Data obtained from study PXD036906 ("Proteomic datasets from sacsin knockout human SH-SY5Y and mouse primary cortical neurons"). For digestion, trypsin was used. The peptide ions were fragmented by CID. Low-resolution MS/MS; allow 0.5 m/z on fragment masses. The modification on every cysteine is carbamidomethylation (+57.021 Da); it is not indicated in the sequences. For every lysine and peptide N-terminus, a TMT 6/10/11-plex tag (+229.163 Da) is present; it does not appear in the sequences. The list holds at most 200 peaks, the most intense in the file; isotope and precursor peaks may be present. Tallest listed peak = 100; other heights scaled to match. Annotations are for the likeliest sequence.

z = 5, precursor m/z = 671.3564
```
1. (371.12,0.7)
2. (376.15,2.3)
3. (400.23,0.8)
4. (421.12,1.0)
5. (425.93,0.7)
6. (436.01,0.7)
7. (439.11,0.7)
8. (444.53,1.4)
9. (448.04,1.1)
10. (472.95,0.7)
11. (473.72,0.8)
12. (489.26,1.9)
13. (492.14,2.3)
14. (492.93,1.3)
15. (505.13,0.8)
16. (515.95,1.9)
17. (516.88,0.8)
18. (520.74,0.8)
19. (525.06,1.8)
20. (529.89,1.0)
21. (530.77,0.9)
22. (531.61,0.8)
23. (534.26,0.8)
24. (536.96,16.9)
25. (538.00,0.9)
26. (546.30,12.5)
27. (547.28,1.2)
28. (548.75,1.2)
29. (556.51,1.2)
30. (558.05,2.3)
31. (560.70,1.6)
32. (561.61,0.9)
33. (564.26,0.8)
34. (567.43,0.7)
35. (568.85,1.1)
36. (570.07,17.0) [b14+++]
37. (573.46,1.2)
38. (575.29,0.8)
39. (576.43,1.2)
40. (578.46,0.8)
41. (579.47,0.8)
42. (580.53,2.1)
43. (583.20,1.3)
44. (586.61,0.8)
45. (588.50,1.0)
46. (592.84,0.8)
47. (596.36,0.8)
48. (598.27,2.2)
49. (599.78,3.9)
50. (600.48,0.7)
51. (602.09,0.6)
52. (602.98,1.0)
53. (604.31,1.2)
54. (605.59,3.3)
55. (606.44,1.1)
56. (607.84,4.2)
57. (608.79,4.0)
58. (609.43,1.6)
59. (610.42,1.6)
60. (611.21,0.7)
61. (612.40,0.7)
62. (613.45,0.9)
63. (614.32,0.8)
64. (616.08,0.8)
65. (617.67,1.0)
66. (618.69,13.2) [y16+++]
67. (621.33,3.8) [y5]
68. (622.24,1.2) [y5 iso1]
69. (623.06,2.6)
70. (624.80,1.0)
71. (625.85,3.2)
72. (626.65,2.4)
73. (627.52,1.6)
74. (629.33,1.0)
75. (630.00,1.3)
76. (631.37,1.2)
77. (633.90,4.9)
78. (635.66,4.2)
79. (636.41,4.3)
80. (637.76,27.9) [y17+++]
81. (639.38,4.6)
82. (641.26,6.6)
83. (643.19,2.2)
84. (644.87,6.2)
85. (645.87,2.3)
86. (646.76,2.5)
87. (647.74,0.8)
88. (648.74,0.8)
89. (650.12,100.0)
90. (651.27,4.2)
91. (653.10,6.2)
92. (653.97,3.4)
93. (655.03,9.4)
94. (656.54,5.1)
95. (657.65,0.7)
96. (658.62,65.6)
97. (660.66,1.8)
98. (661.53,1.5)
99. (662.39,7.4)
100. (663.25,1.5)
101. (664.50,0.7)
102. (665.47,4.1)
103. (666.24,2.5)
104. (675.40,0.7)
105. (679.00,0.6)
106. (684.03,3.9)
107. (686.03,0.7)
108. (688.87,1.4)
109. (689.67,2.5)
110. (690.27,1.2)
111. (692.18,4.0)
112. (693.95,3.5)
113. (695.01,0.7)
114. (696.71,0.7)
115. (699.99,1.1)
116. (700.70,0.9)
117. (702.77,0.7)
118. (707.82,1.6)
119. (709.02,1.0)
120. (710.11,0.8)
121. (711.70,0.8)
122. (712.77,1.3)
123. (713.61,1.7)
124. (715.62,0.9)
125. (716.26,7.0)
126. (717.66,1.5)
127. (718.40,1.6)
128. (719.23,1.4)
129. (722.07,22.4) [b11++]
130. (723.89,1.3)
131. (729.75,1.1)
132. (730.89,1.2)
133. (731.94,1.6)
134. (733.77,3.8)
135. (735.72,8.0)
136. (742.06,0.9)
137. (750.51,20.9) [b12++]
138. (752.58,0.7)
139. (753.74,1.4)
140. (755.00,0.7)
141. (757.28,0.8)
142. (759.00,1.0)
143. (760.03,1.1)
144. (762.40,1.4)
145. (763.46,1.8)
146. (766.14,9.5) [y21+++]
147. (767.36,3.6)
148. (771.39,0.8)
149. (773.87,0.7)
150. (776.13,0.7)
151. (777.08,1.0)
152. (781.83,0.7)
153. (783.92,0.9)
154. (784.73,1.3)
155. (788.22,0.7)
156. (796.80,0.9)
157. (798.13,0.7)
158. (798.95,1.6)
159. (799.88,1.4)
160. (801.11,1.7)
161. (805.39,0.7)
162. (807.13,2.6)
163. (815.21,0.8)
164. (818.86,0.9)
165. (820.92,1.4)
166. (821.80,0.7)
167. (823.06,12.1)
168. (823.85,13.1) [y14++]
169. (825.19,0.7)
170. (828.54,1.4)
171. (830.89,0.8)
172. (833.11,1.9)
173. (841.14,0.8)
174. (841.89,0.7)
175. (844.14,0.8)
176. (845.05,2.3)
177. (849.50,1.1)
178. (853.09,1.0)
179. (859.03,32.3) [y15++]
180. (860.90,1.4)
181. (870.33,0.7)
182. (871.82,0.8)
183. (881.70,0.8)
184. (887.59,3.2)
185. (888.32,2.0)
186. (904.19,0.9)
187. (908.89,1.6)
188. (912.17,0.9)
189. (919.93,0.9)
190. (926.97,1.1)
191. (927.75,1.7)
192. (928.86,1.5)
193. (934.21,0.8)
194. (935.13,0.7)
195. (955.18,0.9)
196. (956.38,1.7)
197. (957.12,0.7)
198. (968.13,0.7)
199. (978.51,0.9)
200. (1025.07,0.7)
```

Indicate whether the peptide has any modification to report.
Yes; oxidation on M5.

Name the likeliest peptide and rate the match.
RILEM[Oxidation]GITGPEGHALSRPEELEAEAVFR
Reliability: strong

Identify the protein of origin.
Dihydropyrimidinase-related protein 1 (Crmp1, P97427), residues 211 to 238.